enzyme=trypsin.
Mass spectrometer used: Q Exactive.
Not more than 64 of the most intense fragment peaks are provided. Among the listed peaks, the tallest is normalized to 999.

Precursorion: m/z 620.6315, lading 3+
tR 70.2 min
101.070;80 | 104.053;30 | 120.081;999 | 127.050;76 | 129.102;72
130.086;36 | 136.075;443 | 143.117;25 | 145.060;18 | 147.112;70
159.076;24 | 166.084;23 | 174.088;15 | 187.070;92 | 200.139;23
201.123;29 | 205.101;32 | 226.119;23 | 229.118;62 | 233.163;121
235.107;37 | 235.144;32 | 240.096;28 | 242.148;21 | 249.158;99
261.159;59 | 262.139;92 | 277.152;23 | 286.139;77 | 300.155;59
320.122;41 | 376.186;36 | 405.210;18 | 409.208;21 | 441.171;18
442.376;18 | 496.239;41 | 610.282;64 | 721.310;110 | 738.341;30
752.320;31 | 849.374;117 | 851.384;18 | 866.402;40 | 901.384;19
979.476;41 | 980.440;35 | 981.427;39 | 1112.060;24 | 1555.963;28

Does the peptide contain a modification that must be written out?
No reportable modification.

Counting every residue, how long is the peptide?
Peptide length = 16 residues.

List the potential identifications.
GDFLDAVYLQQNSFDK
Posterior probability: 0.99
Next best: nothing close

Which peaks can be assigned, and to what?
Imm-Q = 101.070, Imm-F = 120.081, y1-H2O = 129.102, y1-NH3 = 130.086, Imm-Y = 136.075, a2 = 145.060, y1 = 147.112, DA-CO internal = 159.076, DA internal = 187.070, LD-CO internal = 201.123, LD internal = 229.118, FL-CO internal = 233.163, SF internal = 235.107, LQ internal = 242.148, YL-CO internal = 249.158, FL internal = 261.159, y2 = 262.139, YL internal = 277.152, DAV internal = 286.139, LDA internal = 300.155, b3 = 320.122, DFL internal = 376.186, YLQ internal = 405.210, y3 = 409.208, y4 = 496.239, y5 = 610.282, y6-NH3 = 721.310, y6 = 738.341, y7-NH3 = 849.374, y7 = 866.402, y8 = 979.476

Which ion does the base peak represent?
m/z 120.081: Imm-F, the immonium ion of phenylalanine.